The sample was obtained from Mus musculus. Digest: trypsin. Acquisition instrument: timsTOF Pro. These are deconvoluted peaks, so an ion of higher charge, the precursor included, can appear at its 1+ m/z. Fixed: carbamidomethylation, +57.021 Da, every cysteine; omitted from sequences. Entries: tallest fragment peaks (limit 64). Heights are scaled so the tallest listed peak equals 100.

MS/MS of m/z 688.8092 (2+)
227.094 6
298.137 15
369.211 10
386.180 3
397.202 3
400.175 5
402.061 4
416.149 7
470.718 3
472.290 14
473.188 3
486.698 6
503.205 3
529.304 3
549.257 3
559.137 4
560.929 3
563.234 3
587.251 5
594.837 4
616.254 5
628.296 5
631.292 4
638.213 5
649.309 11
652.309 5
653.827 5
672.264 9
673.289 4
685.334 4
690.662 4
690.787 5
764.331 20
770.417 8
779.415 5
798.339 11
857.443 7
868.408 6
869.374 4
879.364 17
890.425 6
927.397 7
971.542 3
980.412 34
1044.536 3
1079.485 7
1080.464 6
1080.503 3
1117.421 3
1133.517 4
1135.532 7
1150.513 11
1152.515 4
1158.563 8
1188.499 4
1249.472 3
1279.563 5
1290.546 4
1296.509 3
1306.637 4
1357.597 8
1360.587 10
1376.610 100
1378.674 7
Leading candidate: PEAVTDDCGSLGR, probability 0.99
Formula: C54H89N17O23S
Theoretical neutral mass: 1375.6038 Da
Precursor error: +0.0 ppm
Cleavages seen: 7 of 12
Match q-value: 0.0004
From protein: Prominin-2 (Prom2, Q3UUY6)
Protein positions: 23-35
Species: Mus musculus
Neutral mass: 1375.604 Da
Specificity: one end was not made by the enzyme
Peak identities: 649.309 -> y6, 764.331 -> y7, 879.364 -> y8, 980.412 -> y9, 1079.485 -> y10, 1150.513 -> y11, 1279.563 -> y12, 298.137 -> b3, 397.202 -> b4, 631.292 -> y6-H2O, 369.211 -> a4, 1376.610 -> precursor